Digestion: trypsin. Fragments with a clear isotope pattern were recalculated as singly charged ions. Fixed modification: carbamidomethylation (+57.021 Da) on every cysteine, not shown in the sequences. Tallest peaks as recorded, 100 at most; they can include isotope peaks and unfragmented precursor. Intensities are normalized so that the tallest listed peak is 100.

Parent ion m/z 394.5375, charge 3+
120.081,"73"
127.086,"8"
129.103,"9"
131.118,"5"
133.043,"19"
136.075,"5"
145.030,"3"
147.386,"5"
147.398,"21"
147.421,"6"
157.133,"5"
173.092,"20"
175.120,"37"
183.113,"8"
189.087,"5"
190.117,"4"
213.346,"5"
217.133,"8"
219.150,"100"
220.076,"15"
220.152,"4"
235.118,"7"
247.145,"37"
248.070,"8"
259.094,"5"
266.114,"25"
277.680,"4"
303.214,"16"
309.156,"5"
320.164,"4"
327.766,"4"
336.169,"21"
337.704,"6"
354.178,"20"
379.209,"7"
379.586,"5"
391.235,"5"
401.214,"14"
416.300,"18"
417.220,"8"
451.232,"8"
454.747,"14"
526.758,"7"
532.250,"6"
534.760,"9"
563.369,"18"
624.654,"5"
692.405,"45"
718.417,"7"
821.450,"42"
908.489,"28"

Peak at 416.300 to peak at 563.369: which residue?
Here the gap is 147.069, a match for phenylalanine (F) with its residue mass of 147.068.

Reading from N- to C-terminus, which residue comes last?
That is arginine (R).

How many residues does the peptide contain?
9 residues long.

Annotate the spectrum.
175.120: y1
303.214: y2
416.300: y3
563.369: y4
692.405: y5
821.450: y6
908.489: y7
454.747: y7^2
534.760: y8^2
337.704: y5-18^2
120.081: imm. F
133.043: imm. C(cam)

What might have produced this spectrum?
ICSEEFLKR - confident, 99%

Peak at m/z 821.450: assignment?
The peak at m/z 821.450 is y6: the last 6 residues (EEFLKR), charge 1+.

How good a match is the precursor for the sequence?
The expected m/z is 394.5376, making the error -0.3 ppm.

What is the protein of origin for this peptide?
Actin-related protein 2/3 complex subunit 4 (LOC118274478, A0A2H1V4T4, Spodoptera frugiperda), residues 159 to 167 (other genes whose proteins hold it: 1).